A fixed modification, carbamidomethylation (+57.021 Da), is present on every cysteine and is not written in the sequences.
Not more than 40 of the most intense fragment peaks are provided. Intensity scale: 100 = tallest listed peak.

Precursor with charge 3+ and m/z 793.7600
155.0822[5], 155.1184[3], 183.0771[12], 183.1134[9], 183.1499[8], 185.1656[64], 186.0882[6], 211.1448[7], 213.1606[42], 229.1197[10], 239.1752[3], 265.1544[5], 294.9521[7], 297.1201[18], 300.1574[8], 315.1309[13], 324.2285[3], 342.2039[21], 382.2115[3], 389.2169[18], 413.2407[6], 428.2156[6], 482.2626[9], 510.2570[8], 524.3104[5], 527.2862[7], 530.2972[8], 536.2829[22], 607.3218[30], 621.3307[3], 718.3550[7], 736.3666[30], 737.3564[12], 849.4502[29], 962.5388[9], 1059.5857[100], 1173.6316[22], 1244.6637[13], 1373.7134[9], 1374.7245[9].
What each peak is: int(PL-CO) 183.1499; int(NA) 186.0882; int(PL) 211.1448; int(DI) 229.1197; int(PLL) 324.2285; int(DII) 342.2039; y4 389.2169; int(PLLEA) 524.3104; y10^2 530.2972; y5 536.2829; y6 607.3218; y7-H2O 718.3550; y7 736.3666; y8 849.4502; y9 962.5388; y10 1059.5857; y11 1173.6316
ID: [Carbamyl]-QHVKDIILQ[Deamidated]SNPLLEAFGNAK
Assignment confidence: 45%
Lower-ranked matches: [Carbamyl]-QHVKDIILQSN[Deamidated]PLLEAFGNAK (confidence 30%); [Carbamyl]-QHVKDIILQSNPLLEAFGNAK as its M+1 isotope (confidence 5%); [Carbamyl]-Q[Deamidated]HVKDIILQSNPLLEAFGNAK (confidence 5%)
Neutral mass: 2378.258 Da

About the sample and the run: Sample origin: Homo sapiens. Frag. method: HCD.